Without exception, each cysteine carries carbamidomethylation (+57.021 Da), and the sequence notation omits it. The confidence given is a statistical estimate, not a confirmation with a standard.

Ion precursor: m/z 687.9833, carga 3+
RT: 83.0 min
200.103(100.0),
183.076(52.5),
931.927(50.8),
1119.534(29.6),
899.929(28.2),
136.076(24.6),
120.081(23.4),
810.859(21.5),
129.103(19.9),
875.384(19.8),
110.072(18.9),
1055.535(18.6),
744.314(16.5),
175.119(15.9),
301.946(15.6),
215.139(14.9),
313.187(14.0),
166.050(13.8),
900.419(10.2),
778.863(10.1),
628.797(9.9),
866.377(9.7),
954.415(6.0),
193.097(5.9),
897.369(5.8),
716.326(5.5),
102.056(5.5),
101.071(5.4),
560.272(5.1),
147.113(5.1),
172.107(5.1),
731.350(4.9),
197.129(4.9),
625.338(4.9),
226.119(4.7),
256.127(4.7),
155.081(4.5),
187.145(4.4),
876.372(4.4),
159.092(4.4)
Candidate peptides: {"AQLECGFHPEIM(ox)EEISR": "good, 90%"}
Mods: oxidation on M12 | Molecular formula: C87H136N24O30S2 | Monoisotopic mass: 2060.9296 Da | Precursor mass error: -0.7 ppm | Cleavages seen: 6 of 16 | Measured neutral mass: 2060.928 Da
Peak labels:
imm(Q)	101.071
imm(E)	102.056
imm(H)	110.072
imm(F)	120.081
a2	172.107
y1	175.119
b2-17	183.076
b2	200.103
b3	313.187
y9^2	560.272
y10^2	628.797
y13-64^2	778.863
y13^2	810.859
y14-18^2	866.377
y14^2	875.384
y15-64^2	899.929
y15^2	931.927
y9-64	1055.535
y9	1119.534

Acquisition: The sample derives from Arabidopsis thaliana. Digest: trypsin. Instrument: Q Exactive HF (fragmentation by HCD).